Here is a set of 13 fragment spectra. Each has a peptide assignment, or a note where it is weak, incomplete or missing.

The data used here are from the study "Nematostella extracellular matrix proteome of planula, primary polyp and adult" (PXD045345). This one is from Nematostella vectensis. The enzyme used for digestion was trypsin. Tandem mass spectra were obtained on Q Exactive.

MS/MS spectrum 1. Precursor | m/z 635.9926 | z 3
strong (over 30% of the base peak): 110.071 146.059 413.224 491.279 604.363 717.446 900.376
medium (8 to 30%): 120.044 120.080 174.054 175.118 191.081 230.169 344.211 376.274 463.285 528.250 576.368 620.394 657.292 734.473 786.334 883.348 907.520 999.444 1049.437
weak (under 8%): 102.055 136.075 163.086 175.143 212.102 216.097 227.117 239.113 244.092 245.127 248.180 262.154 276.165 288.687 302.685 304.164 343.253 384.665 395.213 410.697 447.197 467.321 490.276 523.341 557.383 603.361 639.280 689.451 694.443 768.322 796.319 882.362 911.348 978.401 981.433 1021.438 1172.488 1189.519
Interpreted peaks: 102.055 -> immonium E, 110.071 -> immonium H, 120.080 -> immonium F, 175.118 -> y1, 216.097 -> int NE-CO, 230.169 -> whole tag, 239.113 -> int HT, 244.092 -> int NE, 276.165 -> y2, 304.164 -> int IW[Trp->Kynurenin], 344.211 -> b1, 384.665 -> y6-H2O(2+), 395.213 -> y3-H2O, 413.224 -> y3, 463.285 -> a2, 491.279 -> b2, 528.250 -> y4, 576.368 -> a3, 604.363 -> b3, 639.280 -> y5-H2O, 657.292 -> y5, 689.451 -> a4, 717.446 -> b4, 768.322 -> y6-H2O, 786.334 -> y6, 882.362 -> y7-H2O, 883.348 -> y7-NH3, 900.376 -> y7, 907.520 -> b5, 981.433 -> y8-H2O, 999.444 -> y8, 1172.488 -> y9-NH3, 1189.519 -> y9
Matches: {"[TMT6plex]-NFLIW[Trp->Kynurenin]VNEEDHTR": 0.90}
Precursor mass error: -1.3 ppm
Bonds covered: 12 of 12
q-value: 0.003

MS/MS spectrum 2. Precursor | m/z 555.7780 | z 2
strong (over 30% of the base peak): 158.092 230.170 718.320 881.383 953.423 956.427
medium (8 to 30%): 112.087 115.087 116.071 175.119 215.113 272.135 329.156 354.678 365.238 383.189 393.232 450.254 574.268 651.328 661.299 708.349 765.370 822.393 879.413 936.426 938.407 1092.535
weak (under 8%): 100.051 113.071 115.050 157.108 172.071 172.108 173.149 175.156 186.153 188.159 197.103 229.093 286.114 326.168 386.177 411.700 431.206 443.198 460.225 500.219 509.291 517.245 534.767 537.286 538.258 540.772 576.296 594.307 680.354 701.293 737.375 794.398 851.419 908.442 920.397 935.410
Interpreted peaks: 112.087 -> immonium R-NH3, 115.050 -> int GG, 157.108 -> y1-H2O, 158.092 -> y1-NH3, 172.071 -> int GGG, 175.119 -> y1, 215.113 -> y2-NH3, 229.093 -> int GGGG, 230.170 -> whole tag, 272.135 -> y3-NH3, 329.156 -> y4-NH3, 365.238 -> a1, 386.177 -> y5-NH3, 393.232 -> b1, 443.198 -> y6-NH3, 450.254 -> b2, 460.225 -> y6, 500.219 -> y7-NH3, 509.291 -> a3, 517.245 -> y7, 537.286 -> b3, 574.268 -> y8, 576.296 -> b4-H2O, 594.307 -> b4, 651.328 -> b5, 661.299 -> y9, 680.354 -> a6, 701.293 -> y10-NH3, 708.349 -> b6, 718.320 -> y10, 737.375 -> a7, 765.370 -> b7, 794.398 -> a8, 822.393 -> b8, 851.419 -> a9, 879.413 -> b9, 908.442 -> a10, 936.426 -> b10
Matches: {"[TMT6plex]-YGSGGGGGGGR": 0.99}
Precursor mass error: -0.2 ppm
Bonds covered: 10 of 10
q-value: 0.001

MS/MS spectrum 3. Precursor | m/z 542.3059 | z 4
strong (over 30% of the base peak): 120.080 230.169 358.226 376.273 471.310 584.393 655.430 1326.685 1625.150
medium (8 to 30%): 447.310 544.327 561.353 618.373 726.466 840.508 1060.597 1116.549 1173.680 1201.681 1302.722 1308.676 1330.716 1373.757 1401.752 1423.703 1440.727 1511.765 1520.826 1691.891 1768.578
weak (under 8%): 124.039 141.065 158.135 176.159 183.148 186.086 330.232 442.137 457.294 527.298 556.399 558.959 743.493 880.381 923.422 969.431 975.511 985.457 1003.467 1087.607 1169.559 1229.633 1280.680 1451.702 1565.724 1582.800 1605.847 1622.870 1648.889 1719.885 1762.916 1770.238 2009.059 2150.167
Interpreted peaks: 120.080 -> immonium F, 186.086 -> int AN, 230.169 -> whole tag, 330.232 -> a1, 358.226 -> b1, 376.273 -> y1, 447.310 -> y2, 471.310 -> b2, 544.327 -> y3-NH3, 556.399 -> a3, 561.353 -> y3, 584.393 -> b3, 618.373 -> y4, 655.430 -> b4, 726.466 -> b5, 840.508 -> b6, 985.457 -> y7-H2O, 1003.467 -> y7, 1116.549 -> y8, 1229.633 -> y9, 1302.722 -> a10, 1308.676 -> y10-H2O, 1326.685 -> y10, 1330.716 -> b10, 1373.757 -> a11, 1401.752 -> b11, 1423.703 -> y11-NH3, 1440.727 -> y11, 1511.765 -> y12, 1582.800 -> y13, 1605.847 -> b13, 1691.891 -> a14, 1719.885 -> b14
Matches: {"[TMT6plex]-QLLAANPILEAFGNAK[TMT6plex], carrying a potassium ion in place of a proton (+37.956 Da) at an undetermined site": 0.90}

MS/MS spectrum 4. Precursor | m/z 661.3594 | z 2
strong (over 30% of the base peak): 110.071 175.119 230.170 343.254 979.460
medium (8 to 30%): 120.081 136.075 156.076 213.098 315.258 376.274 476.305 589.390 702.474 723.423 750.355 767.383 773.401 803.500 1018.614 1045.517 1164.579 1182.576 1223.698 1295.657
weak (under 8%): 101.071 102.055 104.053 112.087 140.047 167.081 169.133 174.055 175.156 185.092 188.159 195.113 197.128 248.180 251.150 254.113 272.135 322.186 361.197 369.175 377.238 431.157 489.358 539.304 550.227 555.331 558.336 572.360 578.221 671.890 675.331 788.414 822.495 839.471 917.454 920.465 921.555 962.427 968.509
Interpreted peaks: 112.087 -> immonium R-NH3, 120.081 -> immonium F, 175.119 -> y1, 230.170 -> whole tag, 272.135 -> y2-NH3, 315.258 -> a1, 343.254 -> b1, 431.157 -> int PDW[Dioxidation], 555.331 -> b3, 578.221 -> int PDW[Dioxidation]F, 750.355 -> y5-NH3, 767.383 -> y5, 773.401 -> b4, 920.465 -> b5, 962.427 -> y7-NH3, 979.460 -> y7
Matches: {"[TMT6plex]-IPDW[Dioxidation]FLNR": 0.90}
Precursor mass error: +1.0 ppm
Bonds covered: 5 of 7
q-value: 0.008

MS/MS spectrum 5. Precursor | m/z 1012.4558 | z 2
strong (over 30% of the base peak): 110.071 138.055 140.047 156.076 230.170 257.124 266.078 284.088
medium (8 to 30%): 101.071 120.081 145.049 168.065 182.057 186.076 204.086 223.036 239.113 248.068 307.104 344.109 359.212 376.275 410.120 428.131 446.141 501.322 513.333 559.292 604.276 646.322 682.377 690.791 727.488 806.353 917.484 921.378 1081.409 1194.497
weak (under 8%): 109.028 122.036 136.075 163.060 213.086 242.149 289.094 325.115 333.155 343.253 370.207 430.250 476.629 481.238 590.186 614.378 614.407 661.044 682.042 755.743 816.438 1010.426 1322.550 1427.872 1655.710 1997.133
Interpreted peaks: 101.071 -> immonium Q, 110.071 -> immonium H, 120.081 -> immonium F, 156.076 -> y1, 230.170 -> whole tag, 239.113 -> y2-H2O, 257.124 -> y2, 333.155 -> int QGF, 359.212 -> b1, 370.207 -> y3, 430.250 -> b2, 481.238 -> y4-NH3, 559.292 -> b3, 646.322 -> b4, 806.353 -> b5, 921.378 -> b6, 1081.409 -> b7, 1194.497 -> b8, 1322.550 -> b9
Matches: {"[TMT6plex]-EAESC[Carbamidomethyl]DC[Carbamidomethyl]IQGFQLTH": 0.50, "[TMT6plex]-EAESC[Carbamidomethyl]DC[Carbamidomethyl]LQGFQLTH": 0.50}
The I/L forms fit the peaks equally well.

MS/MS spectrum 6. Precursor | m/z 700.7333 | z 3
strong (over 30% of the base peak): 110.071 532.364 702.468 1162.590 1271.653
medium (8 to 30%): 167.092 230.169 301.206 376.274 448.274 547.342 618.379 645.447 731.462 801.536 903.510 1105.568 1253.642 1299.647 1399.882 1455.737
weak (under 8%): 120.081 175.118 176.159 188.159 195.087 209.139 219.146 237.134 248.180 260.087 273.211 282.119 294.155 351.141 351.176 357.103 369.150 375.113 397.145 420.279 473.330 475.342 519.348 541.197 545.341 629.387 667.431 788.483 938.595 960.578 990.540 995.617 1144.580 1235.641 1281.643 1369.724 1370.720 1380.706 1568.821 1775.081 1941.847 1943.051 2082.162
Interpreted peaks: 110.071 -> immonium H, 120.081 -> immonium F, 167.092 -> int GH-CO, 195.087 -> int GH, 209.139 -> int HV-CO, 230.169 -> whole tag, 237.134 -> int HV, 260.087 -> int GDS, 273.211 -> a1, 294.155 -> int GHV, 301.206 -> b1, 351.176 -> int GHVG, 375.113 -> int GDSN[Deamidated], 376.274 -> y1, 397.145 -> int SN[Deamidated]GH, 420.279 -> a2, 448.274 -> b2, 475.342 -> y2, 519.348 -> a3, 532.364 -> y3, 547.342 -> b3, 618.379 -> b4, 645.447 -> y4, 702.468 -> y5, 731.462 -> b5, 788.483 -> b6, 801.536 -> y6, 903.510 -> b7, 938.595 -> y7, 990.540 -> b8, 995.617 -> y8, 1105.568 -> b9, 1144.580 -> b10-H2O, 1162.590 -> b10, 1271.653 -> a11, 1281.643 -> b11-H2O, 1299.647 -> b11, 1369.724 -> y12, 1380.706 -> b12-H2O, 1455.737 -> b13, 1568.821 -> b14
Matches: {"[TMT6plex]-AFVAIGDSN[Deamidated]GHVGLGVK[TMT6plex]": 0.99}
Precursor mass error: -0.0 ppm
Bonds covered: 16 of 16
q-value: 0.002

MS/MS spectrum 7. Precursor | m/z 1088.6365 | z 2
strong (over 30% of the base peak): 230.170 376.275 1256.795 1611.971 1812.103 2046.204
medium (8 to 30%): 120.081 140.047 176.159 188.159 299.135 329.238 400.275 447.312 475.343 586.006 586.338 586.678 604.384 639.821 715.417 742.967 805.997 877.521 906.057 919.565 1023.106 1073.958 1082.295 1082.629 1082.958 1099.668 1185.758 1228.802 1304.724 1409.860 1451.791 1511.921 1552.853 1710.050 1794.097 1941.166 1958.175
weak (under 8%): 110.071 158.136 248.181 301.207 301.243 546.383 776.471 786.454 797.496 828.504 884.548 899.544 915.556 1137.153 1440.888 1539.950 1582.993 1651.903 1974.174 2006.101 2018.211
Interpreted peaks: 120.081 -> immonium F, 230.170 -> whole tag, 301.243 -> a1, 329.238 -> b1, 715.417 -> b5, 828.504 -> b6, 1185.758 -> b7, 1440.888 -> b10, 1539.950 -> b11, 1974.174 -> b15
Matches: {"[TMT6plex]-VETGVLK[TMT6plex]PGTVVTFSPS": 0.55, "another sequence or form": 0.45}

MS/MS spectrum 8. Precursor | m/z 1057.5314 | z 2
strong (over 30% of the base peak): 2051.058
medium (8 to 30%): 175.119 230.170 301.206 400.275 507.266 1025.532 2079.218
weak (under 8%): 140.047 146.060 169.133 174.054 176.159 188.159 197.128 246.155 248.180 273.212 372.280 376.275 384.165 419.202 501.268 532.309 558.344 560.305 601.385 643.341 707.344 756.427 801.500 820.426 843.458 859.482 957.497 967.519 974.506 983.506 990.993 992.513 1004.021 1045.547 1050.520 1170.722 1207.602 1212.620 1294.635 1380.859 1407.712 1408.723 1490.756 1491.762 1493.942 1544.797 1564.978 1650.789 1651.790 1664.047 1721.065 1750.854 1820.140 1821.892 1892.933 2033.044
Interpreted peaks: 175.119 -> y1, 230.170 -> whole tag, 246.155 -> y2, 273.212 -> a1, 301.206 -> b1, 372.280 -> a2, 400.275 -> b2, 419.202 -> y3-NH3, 507.266 -> y4, 532.309 -> a3, 560.305 -> b3, 643.341 -> b4-CH4SO, 707.344 -> b4, 756.427 -> b5-CH4SO, 820.426 -> b5, 843.458 -> b6-CH4SO, 957.497 -> b7-CH4SO, 974.506 -> y9-H2O, 992.513 -> y9, 1025.532 -> p-CH4SO(2+), 1207.602 -> y11, 1294.635 -> b10, 1407.712 -> b11, 1490.756 -> y14-CH4SO, 1650.789 -> y15-CH4SO
Matches: {"[TMT6plex]-AVC[Carbamidomethyl]M[Oxidation]LSNTTAIAEAW[Trp->Kynurenin]AR": 0.90}
Precursor mass error: -0.8 ppm
Bonds covered: 12 of 16
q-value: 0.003

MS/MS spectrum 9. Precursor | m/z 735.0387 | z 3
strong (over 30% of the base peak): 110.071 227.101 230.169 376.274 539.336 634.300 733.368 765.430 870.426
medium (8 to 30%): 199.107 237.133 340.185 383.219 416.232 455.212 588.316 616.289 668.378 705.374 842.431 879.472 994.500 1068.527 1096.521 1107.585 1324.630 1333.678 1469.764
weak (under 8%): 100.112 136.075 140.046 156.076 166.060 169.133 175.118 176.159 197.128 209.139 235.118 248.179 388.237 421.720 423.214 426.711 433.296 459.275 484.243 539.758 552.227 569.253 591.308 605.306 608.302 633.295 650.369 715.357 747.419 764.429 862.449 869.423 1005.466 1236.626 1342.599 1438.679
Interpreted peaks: 110.071 -> immonium H, 136.075 -> immonium Y, 199.107 -> int PE-CO, 209.139 -> int VH-CO, 227.101 -> int PE, 230.169 -> whole tag, 235.118 -> int HP, 237.133 -> int VH, 340.185 -> int PEI, 376.274 -> y1, 383.219 -> y4(2+), 388.237 -> a2, 416.232 -> b2, 426.711 -> b5-H2O(2+), 455.212 -> int PEID, 484.243 -> b6(2+), 539.336 -> y2, 539.758 -> b7-H2O(2+), 569.253 -> int PEIDN, 605.306 -> b8(2+), 616.289 -> b3-H2O, 634.300 -> b3, 650.369 -> y3-H2O, 668.378 -> y3, 705.374 -> a4, 715.357 -> b4-H2O, 733.368 -> b4, 747.419 -> y4-H2O, 765.430 -> y4, 842.431 -> a5, 862.449 -> y5-NH3, 870.426 -> b5, 879.472 -> y5, 994.500 -> y6, 1068.527 -> a7, 1096.521 -> b7, 1107.585 -> y7, 1236.626 -> y8, 1324.630 -> b9, 1333.678 -> y9, 1438.679 -> b10
Matches: {"[TMT6plex]-GEW[Dioxidation]VHPEIDNPEYK[TMT6plex]": 0.90}
Precursor mass error: -2.5 ppm
Bonds covered: 12 of 13
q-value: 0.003

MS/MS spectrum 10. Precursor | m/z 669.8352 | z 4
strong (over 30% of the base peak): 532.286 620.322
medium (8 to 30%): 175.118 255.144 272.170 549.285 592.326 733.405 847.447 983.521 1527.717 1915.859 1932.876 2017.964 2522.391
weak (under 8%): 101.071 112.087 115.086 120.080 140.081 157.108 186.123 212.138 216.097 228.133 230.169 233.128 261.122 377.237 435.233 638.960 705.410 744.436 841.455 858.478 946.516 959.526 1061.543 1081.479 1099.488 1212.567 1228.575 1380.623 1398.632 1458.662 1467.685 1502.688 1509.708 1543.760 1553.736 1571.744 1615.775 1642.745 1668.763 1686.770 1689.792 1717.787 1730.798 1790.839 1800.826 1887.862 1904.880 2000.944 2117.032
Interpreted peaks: 101.071 -> immonium Q, 112.087 -> immonium R-NH3, 120.080 -> immonium F, 157.108 -> y1-H2O, 175.118 -> y1, 216.097 -> int TN, 228.133 -> int LN, 230.169 -> whole tag, 233.128 -> int PY-CO, 255.144 -> y2-NH3, 261.122 -> int PY, 272.170 -> y2, 377.237 -> b1, 435.233 -> y3, 532.286 -> y4, 549.285 -> b3, 592.326 -> a4, 620.322 -> b4, 705.410 -> a5, 733.405 -> b5, 744.436 -> y6, 841.455 -> y7-NH3, 847.447 -> b6, 858.478 -> y7, 946.516 -> b7, 959.526 -> y8, 1061.543 -> b8, 1502.688 -> y12, 1615.775 -> y13, 1689.792 -> a13, 1717.787 -> b13, 1730.798 -> y14, 1800.826 -> b14-H2O, 1904.880 -> a15, 1915.859 -> b15-NH3, 1932.876 -> b15
Matches: {"[TMT6plex]-FDGALNVDLTEFQTNLVPYPR and a calcium ion in place of two protons (+37.947 Da), position not fixed by the fragments": 0.90}

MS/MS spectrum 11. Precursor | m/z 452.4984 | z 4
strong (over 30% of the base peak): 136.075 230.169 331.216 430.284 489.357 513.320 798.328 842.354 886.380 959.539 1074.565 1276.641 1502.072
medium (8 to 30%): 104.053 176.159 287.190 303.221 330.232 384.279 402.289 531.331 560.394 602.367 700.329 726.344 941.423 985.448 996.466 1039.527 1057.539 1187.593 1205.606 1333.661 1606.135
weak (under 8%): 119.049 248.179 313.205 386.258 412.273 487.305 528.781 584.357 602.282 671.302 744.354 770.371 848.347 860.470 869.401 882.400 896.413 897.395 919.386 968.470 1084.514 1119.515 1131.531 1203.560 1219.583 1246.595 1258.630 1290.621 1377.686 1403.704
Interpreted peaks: 104.053 -> immonium M, 136.075 -> immonium Y, 230.169 -> whole tag, 303.221 -> a1, 331.216 -> b1, 402.289 -> a2, 412.273 -> b2-H2O, 430.284 -> b2, 489.357 -> y2, 513.320 -> b3-H2O, 528.781 -> y7-H2O(2+), 531.331 -> b3, 560.394 -> y3, 584.357 -> b4-H2O, 602.367 -> b4, 886.380 -> b6, 985.448 -> b7, 1057.539 -> y7-NH3, 1074.565 -> y7, 1084.514 -> b8, 1187.593 -> y8-H2O, 1205.606 -> y8, 1258.630 -> y9-H2O, 1276.641 -> y9, 1377.686 -> y10
Matches: {"[TMT6plex]-TVTAMDVVYALK[TMT6plex] and a calcium ion in place of two protons (+37.947 Da), position not fixed by the fragments": 0.90}

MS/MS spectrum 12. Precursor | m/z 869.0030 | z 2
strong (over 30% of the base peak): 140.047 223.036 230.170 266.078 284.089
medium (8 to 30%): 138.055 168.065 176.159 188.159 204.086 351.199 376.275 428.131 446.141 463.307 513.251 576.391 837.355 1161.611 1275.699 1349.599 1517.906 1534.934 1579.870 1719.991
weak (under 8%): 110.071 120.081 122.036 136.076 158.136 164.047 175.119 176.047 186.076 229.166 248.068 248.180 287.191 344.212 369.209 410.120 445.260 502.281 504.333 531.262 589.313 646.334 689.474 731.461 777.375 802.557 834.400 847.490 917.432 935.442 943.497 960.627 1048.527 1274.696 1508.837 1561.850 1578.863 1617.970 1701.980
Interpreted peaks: 230.170 -> whole tag, 287.191 -> b1, 344.212 -> b2, 376.275 -> y1, 445.260 -> b3, 463.307 -> y2, 502.281 -> b4, 576.391 -> y3, 589.313 -> b5, 646.334 -> b6, 689.474 -> y4, 777.375 -> b7, 802.557 -> y5, 834.400 -> b8, 917.432 -> b9-H2O, 935.442 -> b9, 960.627 -> y7, 1048.527 -> b10, 1161.611 -> b11, 1274.696 -> b12
Matches: {"[TMT6plex]-GGTGSGMGTLLISK[TMT6plex]": 0.99}
Precursor mass error: +0.4 ppm
Bonds covered: 13 of 13
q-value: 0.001

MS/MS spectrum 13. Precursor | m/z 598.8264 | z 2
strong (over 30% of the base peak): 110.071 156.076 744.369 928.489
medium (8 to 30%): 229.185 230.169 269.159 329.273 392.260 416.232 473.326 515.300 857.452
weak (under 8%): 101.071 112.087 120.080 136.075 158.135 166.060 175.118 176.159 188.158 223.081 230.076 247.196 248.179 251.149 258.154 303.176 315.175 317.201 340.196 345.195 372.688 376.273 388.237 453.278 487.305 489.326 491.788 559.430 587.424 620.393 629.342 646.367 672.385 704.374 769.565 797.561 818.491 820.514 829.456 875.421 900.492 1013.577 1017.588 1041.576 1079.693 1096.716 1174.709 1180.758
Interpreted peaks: 110.071 -> immonium H, 156.076 -> y1, 230.076 -> int ND, 230.169 -> whole tag, 251.149 -> y2-H2O, 269.159 -> y2, 317.201 -> a1, 340.196 -> y3, 345.195 -> b1, 388.237 -> a2, 416.232 -> b2, 453.278 -> y4, 487.305 -> a3, 515.300 -> b3, 629.342 -> b4, 744.369 -> b5, 829.456 -> a6, 857.452 -> b6, 900.492 -> a7, 928.489 -> b7, 1013.577 -> a8, 1041.576 -> b8
Matches: {"[TMT6plex]-DAVNDLALH": 0.99}
Precursor mass error: -1.5 ppm
Bonds covered: 8 of 8
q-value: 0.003